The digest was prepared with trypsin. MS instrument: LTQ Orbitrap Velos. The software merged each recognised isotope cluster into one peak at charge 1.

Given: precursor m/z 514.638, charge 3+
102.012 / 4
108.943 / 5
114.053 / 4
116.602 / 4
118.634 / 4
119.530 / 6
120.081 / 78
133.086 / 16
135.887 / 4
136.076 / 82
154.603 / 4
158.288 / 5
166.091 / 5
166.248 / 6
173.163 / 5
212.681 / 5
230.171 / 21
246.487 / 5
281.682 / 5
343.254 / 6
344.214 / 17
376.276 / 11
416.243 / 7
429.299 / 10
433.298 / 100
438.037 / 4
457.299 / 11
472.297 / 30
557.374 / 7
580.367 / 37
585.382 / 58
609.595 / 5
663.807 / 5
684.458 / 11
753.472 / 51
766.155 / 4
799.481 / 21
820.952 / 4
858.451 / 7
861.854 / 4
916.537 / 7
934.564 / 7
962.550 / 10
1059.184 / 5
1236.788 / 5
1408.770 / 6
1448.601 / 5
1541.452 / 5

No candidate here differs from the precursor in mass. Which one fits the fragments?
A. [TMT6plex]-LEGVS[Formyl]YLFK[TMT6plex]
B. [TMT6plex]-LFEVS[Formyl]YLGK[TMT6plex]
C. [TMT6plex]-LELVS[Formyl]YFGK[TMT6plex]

Candidate C.

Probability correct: 0.90
Peak labels: y(1) 376.276 | y(2) 433.298 | y(3) 580.367 | y(5) 858.451 | b(1) 343.254 | b(2) 472.297 | b(3) 585.382 | b(4) 684.458 | b(5) 799.481 | b(6) 962.550 | immonium F 120.081 | immonium Y 136.076 | cleaved tag 230.171